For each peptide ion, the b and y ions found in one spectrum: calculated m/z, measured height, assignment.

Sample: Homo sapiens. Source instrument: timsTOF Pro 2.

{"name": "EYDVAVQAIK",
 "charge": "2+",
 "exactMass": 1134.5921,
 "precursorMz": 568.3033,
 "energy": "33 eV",
 "mz_values": [260.197, 293.113, 331.234, 459.293, 558.361, 578.246, 629.398, 728.466, 843.493, 1006.557],
 "intensity_values": [0.37, 0.71, 0.90, 0.64, 0.79, 0.54, 0.98, 0.65, 1.00, 0.41],
 "ann": ["y2+", "b2+", "y3+", "y4+", "y5+", "b5+", "y6+", "y7+", "y8+", "y9+"]}

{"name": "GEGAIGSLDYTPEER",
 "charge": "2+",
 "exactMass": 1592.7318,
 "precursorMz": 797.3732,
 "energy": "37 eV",
 "mz_values": [244.093, 304.162, 315.130, 428.214, 433.204, 485.235, 530.257, 572.267, 631.305, 794.368, 909.395, 963.442, 1022.479, 1064.490, 1109.511, 1166.532, 1279.616],
 "intensity_values": [0.82, 0.34, 0.41, 0.46, 0.21, 0.54, 0.78, 0.42, 1.00, 0.54, 0.23, 0.64, 0.23, 0.19, 0.56, 0.35, 0.70],
 "ann": ["b3+", "y2+", "b4+", "b5+", "y3+", "b6+", "y4+", "b7+", "y5+", "y6+", "y7+", "b10+", "y8+", "b11+", "y9+", "y10+", "y11+"]}

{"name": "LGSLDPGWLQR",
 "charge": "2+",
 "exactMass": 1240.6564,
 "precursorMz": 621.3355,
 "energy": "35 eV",
 "mz_values": [416.262, 486.256, 602.341, 659.362, 756.415, 826.409, 871.442, 1071.558, 1128.580],
 "intensity_values": [0.64, 0.33, 0.75, 0.43, 1.00, 0.32, 0.23, 0.18, 0.29],
 "ann": ["y3+", "b5+", "y4+", "y5+", "y6+", "b8+", "y7+", "y9+", "y10+"]}

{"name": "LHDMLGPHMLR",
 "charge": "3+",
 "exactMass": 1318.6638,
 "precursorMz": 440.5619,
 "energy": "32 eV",
 "mz_values": [251.150, 278.655, 327.181, 355.692, 366.177, 419.243, 451.221, 497.218, 556.302, 653.355, 710.377, 823.461, 954.501],
 "intensity_values": [0.24, 1.00, 0.61, 0.43, 0.44, 0.56, 0.14, 0.36, 0.73, 0.39, 0.68, 0.38, 0.27],
 "ann": ["b2+", "y4++", "y5++", "y6++", "b3+", "y3+", "b8++", "b4+", "y4+", "y5+", "y6+", "y7+", "y8+"]}

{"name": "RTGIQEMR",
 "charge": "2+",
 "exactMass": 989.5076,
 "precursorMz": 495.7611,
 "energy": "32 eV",
 "mz_values": [306.159, 315.178, 428.262, 556.320, 676.345, 685.363, 733.366, 816.403, 834.414],
 "intensity_values": [1.00, 0.66, 0.72, 0.09, 0.44, 0.63, 0.84, 0.57, 0.47],
 "ann": ["y2+", "b3+", "b4+", "b5+", "y5+", "b6+", "y6+", "b7+", "y7+"]}

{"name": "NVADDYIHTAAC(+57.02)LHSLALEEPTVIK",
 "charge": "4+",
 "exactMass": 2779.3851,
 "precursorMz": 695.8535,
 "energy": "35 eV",
 "mz_values": [359.265, 557.366, 668.877, 815.451, 840.953, 876.472, 891.417, 926.995, 928.535, 995.525, 999.572, 1047.999, 1112.656, 1199.688, 1336.747],
 "intensity_values": [0.58, 0.66, 1.00, 0.41, 0.42, 0.65, 0.81, 0.81, 0.36, 0.66, 0.73, 0.74, 0.55, 0.72, 0.49],
 "ann": ["y3+", "y5+", "y12++", "y7+", "y15++", "y16++", "b16++", "y17++", "y8+", "y18++", "y9+", "b19++", "y10+", "y11+", "y12+"]}

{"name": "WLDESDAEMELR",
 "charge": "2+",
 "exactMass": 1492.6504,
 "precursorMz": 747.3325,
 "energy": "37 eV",
 "mz_values": [288.203, 300.171, 415.198, 544.240, 548.286, 631.272, 677.329, 746.299, 748.366, 817.336, 863.393, 950.425, 1079.467, 1194.494, 1206.462, 1307.578],
 "intensity_values": [0.75, 0.63, 0.40, 0.40, 0.38, 0.36, 0.66, 0.78, 1.00, 0.32, 0.50, 0.46, 0.83, 0.54, 0.17, 0.29],
 "ann": ["y2+", "b2+", "b3+", "b4+", "y4+", "b5+", "y5+", "b6+", "y6+", "b7+", "y7+", "y8+", "y9+", "y10+", "b10+", "y11+"]}